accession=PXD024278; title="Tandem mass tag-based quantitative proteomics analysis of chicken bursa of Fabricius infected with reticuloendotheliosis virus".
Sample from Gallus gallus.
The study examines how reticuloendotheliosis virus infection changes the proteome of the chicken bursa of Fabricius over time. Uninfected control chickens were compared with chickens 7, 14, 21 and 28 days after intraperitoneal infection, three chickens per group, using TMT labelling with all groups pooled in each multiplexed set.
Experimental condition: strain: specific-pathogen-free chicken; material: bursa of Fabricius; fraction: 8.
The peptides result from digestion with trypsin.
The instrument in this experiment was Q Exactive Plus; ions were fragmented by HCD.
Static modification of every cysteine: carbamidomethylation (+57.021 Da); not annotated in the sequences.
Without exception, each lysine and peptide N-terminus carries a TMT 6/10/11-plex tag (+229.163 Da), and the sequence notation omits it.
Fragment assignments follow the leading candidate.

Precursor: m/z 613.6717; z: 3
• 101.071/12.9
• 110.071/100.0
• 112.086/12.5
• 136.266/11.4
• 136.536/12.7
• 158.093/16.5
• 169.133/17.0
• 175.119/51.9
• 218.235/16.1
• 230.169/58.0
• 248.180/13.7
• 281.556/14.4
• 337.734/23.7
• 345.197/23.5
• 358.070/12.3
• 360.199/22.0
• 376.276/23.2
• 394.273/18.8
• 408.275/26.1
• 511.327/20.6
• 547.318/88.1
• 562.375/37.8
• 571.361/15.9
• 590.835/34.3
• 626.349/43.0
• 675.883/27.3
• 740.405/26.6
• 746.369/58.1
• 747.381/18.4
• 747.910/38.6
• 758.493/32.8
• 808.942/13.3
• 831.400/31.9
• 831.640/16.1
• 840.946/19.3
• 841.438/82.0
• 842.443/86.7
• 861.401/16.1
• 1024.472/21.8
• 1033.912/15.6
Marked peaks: 175.119 -> y1+ +R; 360.199 -> y3+ +NA; 746.369 -> y7+; 861.401 -> y8+ +D; 1024.472 -> y9+ +Y; 747.910 -> y11++ +KI; 345.197 -> b1+ +D; 408.275 -> b3++ +KI; 547.318 -> b5++ +YD; 590.835 -> b6++ +S; 626.349 -> b7++ +A; 675.883 -> b8++ +V; 740.405 -> b9++ +E; 158.093 -> y1-NH3+; 112.086 -> immonium R-NH3; 230.169 -> intact tag
Rank 1: DKIYDSAVENAR
Est. probability: 99%
Backbone bonds with an ion: 9 of 11
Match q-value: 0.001
Source protein: Keratin 18 (KRT18, A0A8V1A2T7)
Organism: Gallus gallus
Observed mass: 1837.993 Da
Order taken from the database: K2-I3, N10-A11